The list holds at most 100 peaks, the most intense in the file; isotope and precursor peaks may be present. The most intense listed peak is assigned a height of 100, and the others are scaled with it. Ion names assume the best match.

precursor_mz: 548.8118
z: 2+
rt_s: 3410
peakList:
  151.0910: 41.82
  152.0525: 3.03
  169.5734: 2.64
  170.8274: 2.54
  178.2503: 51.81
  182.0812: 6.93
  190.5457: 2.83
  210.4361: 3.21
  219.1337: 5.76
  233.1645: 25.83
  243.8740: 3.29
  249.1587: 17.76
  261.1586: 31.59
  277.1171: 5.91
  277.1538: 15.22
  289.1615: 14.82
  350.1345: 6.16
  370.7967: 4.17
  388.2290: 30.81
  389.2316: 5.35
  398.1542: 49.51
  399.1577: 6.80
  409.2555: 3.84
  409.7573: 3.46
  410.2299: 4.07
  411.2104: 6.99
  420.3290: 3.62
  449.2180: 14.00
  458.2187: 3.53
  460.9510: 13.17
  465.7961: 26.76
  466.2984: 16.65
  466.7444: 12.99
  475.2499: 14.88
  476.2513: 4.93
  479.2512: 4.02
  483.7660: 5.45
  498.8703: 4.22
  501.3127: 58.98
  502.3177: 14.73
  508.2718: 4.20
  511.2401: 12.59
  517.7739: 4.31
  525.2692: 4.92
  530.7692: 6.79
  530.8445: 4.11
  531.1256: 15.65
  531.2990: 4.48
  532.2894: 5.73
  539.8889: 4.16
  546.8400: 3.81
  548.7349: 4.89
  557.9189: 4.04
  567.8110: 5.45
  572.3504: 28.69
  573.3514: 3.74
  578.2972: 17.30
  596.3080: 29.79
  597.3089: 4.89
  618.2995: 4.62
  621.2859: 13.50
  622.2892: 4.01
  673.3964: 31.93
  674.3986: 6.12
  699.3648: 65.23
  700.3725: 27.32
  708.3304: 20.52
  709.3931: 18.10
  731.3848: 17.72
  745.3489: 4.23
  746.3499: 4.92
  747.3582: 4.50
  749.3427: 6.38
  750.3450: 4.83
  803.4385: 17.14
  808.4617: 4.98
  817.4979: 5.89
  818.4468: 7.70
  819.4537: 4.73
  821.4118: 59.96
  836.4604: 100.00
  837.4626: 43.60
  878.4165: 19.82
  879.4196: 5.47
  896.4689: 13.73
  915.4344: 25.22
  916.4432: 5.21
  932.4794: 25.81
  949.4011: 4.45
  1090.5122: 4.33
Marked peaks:
233.1645 a2
261.1586 b2
289.1615 y2
388.2290 y3
389.2316 y3 iso1
501.3127 y4
502.3177 y4 iso1
525.2692 b4
572.3504 y5
573.3514 y5 iso1
578.2972 b5-18
596.3080 b5
597.3089 b5 iso1
673.3964 y6
674.3986 y6 iso1
709.3931 b6
808.4617 b7
818.4468 y7-18
819.4537 y7-18 iso1
836.4604 y7
837.4626 y7 iso1
Proposed sequence: IFYTAIVNR
Confidence: very high, 99%
Mods: none
Formula: C52H81N13O13
Monoisotopic mass: 1095.6077 Da
Mass error: +1.2 ppm
Intensity explained: 37%
Backbone bonds with an ion: 6 of 8
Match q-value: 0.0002
Source protein: Lymphoid-specific helicase (HELLS, Q9NRZ9)
Position in protein: 478-486
Taxon: Homo sapiens
Residues whose order the peaks leave open: I1-F2, N8-R9

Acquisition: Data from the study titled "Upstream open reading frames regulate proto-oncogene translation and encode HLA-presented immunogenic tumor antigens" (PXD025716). The biological source of the sample is Homo sapiens. Recorded for this sample: material: CD34-enriched hematopoietic progenitor cells from mobilized blood; clinical group: benign (no hematological malignancy); extract: HLA class I peptides (W6/32 immunoaffinity); method: nano-LC-MS/MS, Orbitrap Fusion Lumos, CID, positive. Note that the peptides were measured with no protease digestion. The method of fragmentation was CID.